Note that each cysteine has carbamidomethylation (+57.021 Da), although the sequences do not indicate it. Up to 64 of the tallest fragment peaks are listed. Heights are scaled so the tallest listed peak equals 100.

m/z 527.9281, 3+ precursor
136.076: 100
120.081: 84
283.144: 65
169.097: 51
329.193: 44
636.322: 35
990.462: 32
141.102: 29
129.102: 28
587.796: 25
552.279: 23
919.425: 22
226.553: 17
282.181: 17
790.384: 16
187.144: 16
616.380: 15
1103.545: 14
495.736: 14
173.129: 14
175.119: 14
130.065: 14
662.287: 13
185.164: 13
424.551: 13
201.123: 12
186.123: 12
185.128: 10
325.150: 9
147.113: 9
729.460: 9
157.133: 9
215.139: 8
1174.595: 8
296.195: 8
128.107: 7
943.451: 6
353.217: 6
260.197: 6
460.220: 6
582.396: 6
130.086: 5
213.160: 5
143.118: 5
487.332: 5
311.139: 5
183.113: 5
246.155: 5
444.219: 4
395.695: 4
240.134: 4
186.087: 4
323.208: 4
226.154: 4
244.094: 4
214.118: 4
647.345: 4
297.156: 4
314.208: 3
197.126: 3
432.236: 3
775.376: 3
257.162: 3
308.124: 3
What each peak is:
y1: 175.12
y3: 329.19
y4: 444.22
y5: 662.29
y6: 790.38
y6++: 395.70
y7: 919.43
y7++: 460.22
y8: 990.46
y8++: 495.74
y9: 1103.55
y9++: 552.28
y10++: 587.80
y11++: 636.32
y11+++: 424.55
b2: 311.14
a2: 283.14
PA-CO internal: 141.10
AL-CO internal: 157.13
PA internal: 169.10
AL internal: 185.13
PAL internal: 282.18
PALA internal: 353.22
immonium F: 120.08
immonium Y: 136.08
Top hit: FYPALAEKW[+31.9898]DGPR, probability 0.90
Modified residues: dioxidation on W9 | Share of listed intensity explained: 69% | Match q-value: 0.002 | Species: Fervidobacterium pennivorans | Precursor neutral mass: 1580.762 Da

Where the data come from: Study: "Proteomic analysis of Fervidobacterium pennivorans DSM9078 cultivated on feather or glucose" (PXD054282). organism=Fervidobacterium pennivorans DSM 9078. The sample: strain: DSM 9078; genome: CP003260. Proteins were subjected to digestion with trypsin. The instrument in this experiment was Orbitrap Exploris 480.